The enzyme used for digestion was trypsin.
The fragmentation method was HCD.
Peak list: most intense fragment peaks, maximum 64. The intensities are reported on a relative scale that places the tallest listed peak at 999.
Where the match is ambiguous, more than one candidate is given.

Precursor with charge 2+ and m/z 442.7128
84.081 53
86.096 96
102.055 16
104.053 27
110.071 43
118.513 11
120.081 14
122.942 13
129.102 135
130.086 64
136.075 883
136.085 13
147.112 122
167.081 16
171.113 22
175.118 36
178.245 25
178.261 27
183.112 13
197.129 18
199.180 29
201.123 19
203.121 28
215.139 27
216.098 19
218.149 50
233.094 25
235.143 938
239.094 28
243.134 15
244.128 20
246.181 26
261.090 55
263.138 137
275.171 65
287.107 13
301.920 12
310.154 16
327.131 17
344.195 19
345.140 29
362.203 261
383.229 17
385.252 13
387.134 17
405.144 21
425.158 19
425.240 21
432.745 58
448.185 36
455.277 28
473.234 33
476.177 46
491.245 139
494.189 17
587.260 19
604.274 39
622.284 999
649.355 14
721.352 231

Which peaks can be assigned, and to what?
y6 622.284
a2 235.143
immonium Y 136.075
y4 362.203
y7 721.352
y5 491.245
b2 263.138
y1-18 129.102
y1 147.112
y3 275.171
y1-17 130.086
ME internal 261.090
immonium K-17 84.081
y2 218.149
y6-18 604.274
y5-18 473.234
ESGA internal 345.140
immonium M 104.053
ME-28 internal 233.094
MESG internal 405.144
SGA internal 216.098
y4-18 344.195
y2-17 201.123
immonium E 102.055

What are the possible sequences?
YVMESGAK
Confidence: 99%
Also possible: nothing close

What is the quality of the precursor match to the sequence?
+0.1 ppm, based on a calculated m/z of 442.7128.

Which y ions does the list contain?
y1, y2, y3, y4, y5, y6 and y7.

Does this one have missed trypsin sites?
None were missed.